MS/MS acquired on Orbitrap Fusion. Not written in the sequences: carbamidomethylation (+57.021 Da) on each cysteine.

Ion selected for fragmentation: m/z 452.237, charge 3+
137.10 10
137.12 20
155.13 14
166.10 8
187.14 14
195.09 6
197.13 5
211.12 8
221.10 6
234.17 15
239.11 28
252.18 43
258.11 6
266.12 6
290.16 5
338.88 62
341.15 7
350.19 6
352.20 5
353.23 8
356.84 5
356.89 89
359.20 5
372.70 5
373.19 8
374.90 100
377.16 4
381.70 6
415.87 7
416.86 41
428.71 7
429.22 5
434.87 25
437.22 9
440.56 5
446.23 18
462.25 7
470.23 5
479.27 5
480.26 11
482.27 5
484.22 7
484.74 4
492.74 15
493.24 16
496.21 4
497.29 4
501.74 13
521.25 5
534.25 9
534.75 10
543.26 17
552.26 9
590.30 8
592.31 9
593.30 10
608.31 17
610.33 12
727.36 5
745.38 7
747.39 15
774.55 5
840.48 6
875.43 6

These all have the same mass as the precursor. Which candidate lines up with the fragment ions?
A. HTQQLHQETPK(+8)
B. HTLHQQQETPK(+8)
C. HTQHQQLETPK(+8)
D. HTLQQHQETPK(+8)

The answer is D, HTLQQHQETPK(+8). The matched b and y ions number 13 for A, 12 for B, 8 for C and 16 for D.

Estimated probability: 0.99
Ions assigned: 137.12 (y1-H2O); 155.13 (y1); 211.12 (a2); 221.10 (b2-H2O); 234.17 (y2-H2O); 239.11 (b2); 252.18 (y2); 352.20 (b3); 353.23 (y3); 373.19 (b6++); 428.71 (b7-NH3++); 429.22 (y7-H2O++); 437.22 (b7++); 446.23 (p-H2O+++); 462.25 (b4-H2O); 480.26 (b4); 482.27 (y4); 492.74 (b8-H2O++); 493.24 (b8-H2O++ isotope); 496.21 (internal HQET); 501.74 (b8++); 543.26 (b9-H2O++); 552.26 (b9++); 590.30 (b5-H2O); 592.31 (y5-H2O); 593.30 (y5-NH3); 608.31 (b5); 610.33 (y5); 727.36 (b6-H2O); 745.38 (b6); 747.39 (y6); 875.43 (y7)